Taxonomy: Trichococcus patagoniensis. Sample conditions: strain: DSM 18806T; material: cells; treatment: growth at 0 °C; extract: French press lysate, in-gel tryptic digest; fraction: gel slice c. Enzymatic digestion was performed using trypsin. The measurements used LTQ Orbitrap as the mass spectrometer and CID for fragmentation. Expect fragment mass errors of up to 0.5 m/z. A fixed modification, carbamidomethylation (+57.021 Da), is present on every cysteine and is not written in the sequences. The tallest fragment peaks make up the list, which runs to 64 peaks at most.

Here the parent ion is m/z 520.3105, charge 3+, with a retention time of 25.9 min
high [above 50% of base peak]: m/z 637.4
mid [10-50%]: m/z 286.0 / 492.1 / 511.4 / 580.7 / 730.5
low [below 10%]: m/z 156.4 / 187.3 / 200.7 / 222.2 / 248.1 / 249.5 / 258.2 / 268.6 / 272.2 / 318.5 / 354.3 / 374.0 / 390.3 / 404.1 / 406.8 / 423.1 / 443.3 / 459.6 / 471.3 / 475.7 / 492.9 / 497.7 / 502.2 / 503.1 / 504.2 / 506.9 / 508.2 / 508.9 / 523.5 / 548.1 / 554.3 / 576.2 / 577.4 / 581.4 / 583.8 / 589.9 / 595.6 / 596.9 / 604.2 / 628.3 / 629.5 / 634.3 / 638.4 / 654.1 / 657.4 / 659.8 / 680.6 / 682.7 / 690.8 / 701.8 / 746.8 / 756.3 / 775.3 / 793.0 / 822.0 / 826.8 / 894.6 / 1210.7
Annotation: b2 at 286.0, y4 at 443.3, b8(2+) at 502.2, y10(2+) at 580.7, y11(2+) at 637.4, y12(2+) at 730.5, b6 at 775.3
Peptide call: VWIYRGEVLPAKK
Est. probability: 99%
Modifications: none
Theoretical neutral mass: 1557.9031 Da
Mass error: +4.2 ppm
Bonds covered: 6 of 12
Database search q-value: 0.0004
Protein: Small ribosomal subunit protein uS3 (rpsC, A0A2T5IP89)
Position in protein: 199-211
Taxon: Trichococcus patagoniensis